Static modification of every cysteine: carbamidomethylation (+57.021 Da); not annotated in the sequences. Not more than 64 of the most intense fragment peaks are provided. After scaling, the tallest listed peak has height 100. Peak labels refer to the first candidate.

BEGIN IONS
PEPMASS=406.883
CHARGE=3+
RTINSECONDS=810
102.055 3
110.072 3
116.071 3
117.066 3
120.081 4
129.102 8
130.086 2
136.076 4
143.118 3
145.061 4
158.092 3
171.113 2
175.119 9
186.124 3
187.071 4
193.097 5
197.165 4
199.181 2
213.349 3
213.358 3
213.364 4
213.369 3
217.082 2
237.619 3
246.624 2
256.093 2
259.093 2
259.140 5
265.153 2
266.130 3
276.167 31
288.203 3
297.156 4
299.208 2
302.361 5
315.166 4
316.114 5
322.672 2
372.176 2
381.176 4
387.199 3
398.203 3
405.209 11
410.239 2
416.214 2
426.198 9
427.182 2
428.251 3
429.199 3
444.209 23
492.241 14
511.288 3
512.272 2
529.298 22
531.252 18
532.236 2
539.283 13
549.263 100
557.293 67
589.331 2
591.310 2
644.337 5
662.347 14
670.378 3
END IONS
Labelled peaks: 102.055: imm. E; 117.066: int. GS-CO; 143.118: int. LG-CO; 145.061: int. GS; 158.092: y1-NH3; 171.113: int. LG; 175.119: y1; 186.124: b2; 187.071: int. GE; 217.082: int. SE; 237.619: y4-H2O^2+; 246.624: y4^2+; 259.093: int. EE; 259.140: y2-NH3; 266.130: y5-H2O^2+; 276.167: y2; 297.156: b3-H2O; 315.166: b3; 316.114: int. GEE; 322.672: y6-H2O^2+; 372.176: int. EEI; 387.199: y3-H2O; 405.209: y3; 416.214: a4; 426.198: b4-H2O; 427.182: b4-NH3; 429.199: int. GEEI; 444.209: b4; 492.241: y4; 529.298: a5; 531.252: y5-H2O; 532.236: y5-NH3; 539.283: b5-H2O; 549.263: y5; 557.293: b5; 644.337: y6-H2O; 662.347: y6; 670.378: b6
Best match: KGEEILGSETR (99%)
Mods: none
Molecular formula: C50H87N15O20
Calculated monoisotopic mass: 1217.6252 Da
Explained intensity: 84%
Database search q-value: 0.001
Protein's organism: Legionella pneumophila
Observed mass: 1217.627 Da
Order not fixed by the main ion series: K1-G2

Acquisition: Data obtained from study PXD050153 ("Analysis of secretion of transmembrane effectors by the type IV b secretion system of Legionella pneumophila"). The analysed material came from Legionella pneumophila. Digestion of the proteins employed trypsin. Fragment spectra were generated by HCD and measured on Q Exactive.